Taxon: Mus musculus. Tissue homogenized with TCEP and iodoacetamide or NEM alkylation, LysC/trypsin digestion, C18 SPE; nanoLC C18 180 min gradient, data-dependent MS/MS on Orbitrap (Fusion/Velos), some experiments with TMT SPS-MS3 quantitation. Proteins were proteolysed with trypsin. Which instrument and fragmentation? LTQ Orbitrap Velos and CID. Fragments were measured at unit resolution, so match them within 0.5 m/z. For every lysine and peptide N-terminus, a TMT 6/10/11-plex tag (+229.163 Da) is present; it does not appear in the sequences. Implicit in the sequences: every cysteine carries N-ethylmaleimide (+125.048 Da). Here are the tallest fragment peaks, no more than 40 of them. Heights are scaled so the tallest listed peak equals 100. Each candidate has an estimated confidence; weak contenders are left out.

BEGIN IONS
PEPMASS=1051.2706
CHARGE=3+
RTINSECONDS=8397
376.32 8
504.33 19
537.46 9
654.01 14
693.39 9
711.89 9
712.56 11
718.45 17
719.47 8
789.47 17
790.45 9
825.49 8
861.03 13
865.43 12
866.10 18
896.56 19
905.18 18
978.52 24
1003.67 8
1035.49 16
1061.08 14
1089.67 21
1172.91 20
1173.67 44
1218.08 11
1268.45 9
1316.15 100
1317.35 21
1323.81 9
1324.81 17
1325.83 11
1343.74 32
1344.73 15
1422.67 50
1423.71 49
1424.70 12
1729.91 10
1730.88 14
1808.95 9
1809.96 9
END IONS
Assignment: IPTAGIYGASYVPFAAPATATIATLQK [90%]
PTMs: only the fixed ones
Elemental formula: C142[13C]8H237N31[15N]2O40
Explained intensity: 63%
Protein: RNA-binding protein 47 (Rbm47, Q91WT8)
Location: 531-557
Stretches of unproven order: I1-A9, S10-Y11, P13-A16, P17-A20, T21-I22
Peak identities:
  376.32 y1
  504.33 y2
  537.46 b9^2
  711.89 b12^2
  718.45 y4
  719.47 y4 13C
  789.47 y5
  790.45 y5 13C
  865.43 y15^2
  905.18 b16^2
  1003.67 y7
  1218.08 b23^2
  1268.45 b24^2
  1316.15 b25-H2O^2
  1323.81 b11
  1324.81 b25^2
  1343.74 y11
  1344.73 y11 13C
  1422.67 b12
  1423.71 b12 13C
  1729.91 y15
  1730.88 y15 13C
  1808.95 b16
  1809.96 b16 13C